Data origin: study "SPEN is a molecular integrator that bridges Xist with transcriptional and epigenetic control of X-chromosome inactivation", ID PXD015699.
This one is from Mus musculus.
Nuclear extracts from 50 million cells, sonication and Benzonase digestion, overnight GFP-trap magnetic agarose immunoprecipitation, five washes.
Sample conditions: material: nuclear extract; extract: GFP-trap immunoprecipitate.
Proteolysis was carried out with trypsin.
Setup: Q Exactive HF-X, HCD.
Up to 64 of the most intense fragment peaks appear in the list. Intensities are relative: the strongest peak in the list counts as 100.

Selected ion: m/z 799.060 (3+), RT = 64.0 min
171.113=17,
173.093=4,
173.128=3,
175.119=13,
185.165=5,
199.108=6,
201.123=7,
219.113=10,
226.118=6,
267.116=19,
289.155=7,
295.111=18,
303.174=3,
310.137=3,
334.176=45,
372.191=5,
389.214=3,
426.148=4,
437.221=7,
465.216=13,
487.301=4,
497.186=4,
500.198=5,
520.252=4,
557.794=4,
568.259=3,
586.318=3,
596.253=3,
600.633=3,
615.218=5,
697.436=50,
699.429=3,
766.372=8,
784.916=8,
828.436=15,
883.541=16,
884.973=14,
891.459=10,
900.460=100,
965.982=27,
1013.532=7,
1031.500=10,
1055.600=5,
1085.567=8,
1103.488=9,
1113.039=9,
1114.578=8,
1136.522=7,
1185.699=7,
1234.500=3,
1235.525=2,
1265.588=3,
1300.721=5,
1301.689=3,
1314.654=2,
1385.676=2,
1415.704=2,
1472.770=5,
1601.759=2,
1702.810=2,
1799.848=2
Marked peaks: 175.119 (y1); 303.174 (y2); 487.301 (y4); 697.436 (y6); 883.541 (y8); 1185.699 (y11); 1300.721 (y12); 1472.770 (y14); 900.460 (y17^2); 965.982 (y18^2); 1031.500 (y19^2); 1113.039 (y20^2); 171.113 (b2); 334.176 (b3); 465.216 (b4); 596.253 (b5); 891.459 (y17-18^2); 437.221 (a4); 568.259 (a5); 199.108 (internal PT); 267.116 (internal YM-28); 295.111 (internal YM); 500.198 (internal PTEGD)
Best candidate: AVYMMPTEGDDSSKSVPLALQR
ID confidence: 0.99
Mods: none
Explained intensity: 67%
Source protein: Ubiquitin carboxyl-terminal hydrolase 7 (Usp7, Q6A4J8)
Measured neutral mass: 2394.158 Da
Residues the ladder does not order: A1-V2, P6-E8, G9-D10, S12-K14, S15-V16, P17-L18, A19-L20